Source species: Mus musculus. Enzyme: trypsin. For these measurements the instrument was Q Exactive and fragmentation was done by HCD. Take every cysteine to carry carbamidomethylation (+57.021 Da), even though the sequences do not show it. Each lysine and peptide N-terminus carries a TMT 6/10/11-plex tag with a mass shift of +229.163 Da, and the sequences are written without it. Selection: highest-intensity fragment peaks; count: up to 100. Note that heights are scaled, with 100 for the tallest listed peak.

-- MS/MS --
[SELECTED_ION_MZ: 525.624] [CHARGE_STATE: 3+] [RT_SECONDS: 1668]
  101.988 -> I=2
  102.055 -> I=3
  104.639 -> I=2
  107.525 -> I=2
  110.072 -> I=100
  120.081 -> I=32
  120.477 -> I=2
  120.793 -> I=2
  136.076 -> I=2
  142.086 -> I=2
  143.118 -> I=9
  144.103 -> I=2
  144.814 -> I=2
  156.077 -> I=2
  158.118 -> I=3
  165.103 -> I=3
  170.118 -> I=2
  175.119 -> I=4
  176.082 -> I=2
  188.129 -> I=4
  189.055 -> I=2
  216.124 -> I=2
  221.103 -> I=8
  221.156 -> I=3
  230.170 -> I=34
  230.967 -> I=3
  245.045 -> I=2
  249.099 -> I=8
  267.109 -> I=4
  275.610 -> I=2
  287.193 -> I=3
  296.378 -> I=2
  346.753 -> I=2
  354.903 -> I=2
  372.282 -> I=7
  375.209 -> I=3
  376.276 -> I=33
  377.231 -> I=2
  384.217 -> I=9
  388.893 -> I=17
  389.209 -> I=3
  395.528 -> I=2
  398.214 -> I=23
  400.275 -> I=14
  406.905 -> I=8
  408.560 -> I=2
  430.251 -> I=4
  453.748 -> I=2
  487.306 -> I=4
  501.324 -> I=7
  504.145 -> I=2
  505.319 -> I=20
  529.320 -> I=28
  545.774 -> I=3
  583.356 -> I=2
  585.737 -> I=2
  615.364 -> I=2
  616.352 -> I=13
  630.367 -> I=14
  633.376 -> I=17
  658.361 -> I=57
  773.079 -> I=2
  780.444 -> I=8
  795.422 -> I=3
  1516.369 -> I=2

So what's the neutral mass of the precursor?
1573.850 Da, calculated as (m/z − 1.00728) × 3.

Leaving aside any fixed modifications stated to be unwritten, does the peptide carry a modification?
None to report.

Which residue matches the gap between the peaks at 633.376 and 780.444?
Gap 147.068: phenylalanine (F), residue mass 147.068.

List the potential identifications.
GLEEHFQEK
Reliability: 99%

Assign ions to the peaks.
y1 = 376.28 | y2 = 505.32 | y3 = 633.38 | y4 = 780.44 | b1 = 287.19 | b2 = 400.28 | b3 = 529.32 | b4 = 658.36 | b5 = 795.42 | b5^2 = 398.21 | y2-18 = 487.31 | y3-18 = 615.36 | y3-17 = 616.35 | b5-18^2 = 389.21 | a2 = 372.28 | a3 = 501.32 | a4 = 630.37 | internal-EH-18 = 249.10 | internal-EH = 267.11 | imm(E) = 102.06 | imm(H) = 110.07 | imm(F) = 120.08 | intact tag = 230.17

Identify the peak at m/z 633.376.
m/z 633.376 is due to y3, that is, the last 3 residues (QEK), charge 1+.